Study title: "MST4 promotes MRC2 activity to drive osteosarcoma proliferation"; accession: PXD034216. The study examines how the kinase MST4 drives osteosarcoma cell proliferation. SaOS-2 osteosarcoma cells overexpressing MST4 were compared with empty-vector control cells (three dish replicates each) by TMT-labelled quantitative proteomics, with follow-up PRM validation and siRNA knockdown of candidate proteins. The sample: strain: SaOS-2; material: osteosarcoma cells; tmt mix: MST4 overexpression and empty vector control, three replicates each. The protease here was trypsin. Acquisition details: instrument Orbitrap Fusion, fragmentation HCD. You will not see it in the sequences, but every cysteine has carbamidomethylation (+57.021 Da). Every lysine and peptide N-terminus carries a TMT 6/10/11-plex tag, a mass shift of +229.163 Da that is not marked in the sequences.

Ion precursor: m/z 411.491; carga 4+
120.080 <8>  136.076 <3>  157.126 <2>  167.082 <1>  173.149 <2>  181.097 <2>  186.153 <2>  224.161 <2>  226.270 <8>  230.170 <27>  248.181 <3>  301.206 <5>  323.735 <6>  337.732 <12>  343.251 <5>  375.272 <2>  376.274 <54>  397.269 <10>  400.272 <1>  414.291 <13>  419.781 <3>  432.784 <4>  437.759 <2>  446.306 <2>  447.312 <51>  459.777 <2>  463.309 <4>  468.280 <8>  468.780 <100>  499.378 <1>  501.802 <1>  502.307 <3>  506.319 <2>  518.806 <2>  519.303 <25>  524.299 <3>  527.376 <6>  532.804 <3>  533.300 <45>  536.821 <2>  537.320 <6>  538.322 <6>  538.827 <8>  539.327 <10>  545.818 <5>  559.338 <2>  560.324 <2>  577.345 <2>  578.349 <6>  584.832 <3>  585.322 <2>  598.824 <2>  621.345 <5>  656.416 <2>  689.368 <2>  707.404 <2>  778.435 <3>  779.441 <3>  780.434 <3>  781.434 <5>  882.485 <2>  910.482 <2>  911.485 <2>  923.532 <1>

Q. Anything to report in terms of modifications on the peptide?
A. No, nothing to report.

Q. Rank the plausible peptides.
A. SKFDEMAK
Confidence: 95%

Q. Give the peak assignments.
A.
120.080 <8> [Imm-F]  136.076 <3> [unknown]  157.126 <2> [unknown]  167.082 <1> [unknown]  173.149 <2> [unknown]  181.097 <2> [unknown]  186.153 <2> [unknown]  224.161 <2> [y2^2]  226.270 <8> [unknown]  230.170 <27> [tag ion]  248.181 <3> [unknown]  301.206 <5> [unknown]  323.735 <6> [unknown]  337.732 <12> [b2^2]  343.251 <5> [unknown]  375.272 <2> [unknown]  376.274 <54> [y1]  397.269 <10> [unknown]  400.272 <1> [unknown]  414.291 <13> [unknown]  419.781 <3> [unknown]  432.784 <4> [unknown]  437.759 <2> [unknown]  446.306 <2> [unknown]  447.312 <51> [y2]  459.777 <2> [b4-18^2]  463.309 <4> [unknown]  468.280 <8> [unknown]  468.780 <100> [b4^2]  499.378 <1> [unknown]  501.802 <1> [unknown]  502.307 <3> [unknown]  506.319 <2> [unknown]  518.806 <2> [unknown]  519.303 <25> [unknown]  524.299 <3> [b5-18^2]  527.376 <6> [unknown]  532.804 <3> [unknown]  533.300 <45> [b5^2]  536.821 <2> [unknown]  537.320 <6> [unknown]  538.322 <6> [unknown]  538.827 <8> [unknown]  539.327 <10> [unknown]  545.818 <5> [unknown]  559.338 <2> [unknown]  560.324 <2> [unknown]  577.345 <2> [unknown]  578.349 <6> [y3]  584.832 <3> [unknown]  585.322 <2> [unknown]  598.824 <2> [b6^2]  621.345 <5> [unknown]  656.416 <2> [unknown]  689.368 <2> [unknown]  707.404 <2> [unknown]  778.435 <3> [unknown]  779.441 <3> [unknown]  780.434 <3> [unknown]  781.434 <5> [unknown]  882.485 <2> [unknown]  910.482 <2> [unknown]  911.485 <2> [unknown]  923.532 <1> [unknown]

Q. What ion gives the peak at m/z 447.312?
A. Identity of m/z 447.312: y2 - the last 2 residues (AK), charge 1+.

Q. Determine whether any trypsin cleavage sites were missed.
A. 1 missed, following K2.

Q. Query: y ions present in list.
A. y1, y2 and y3.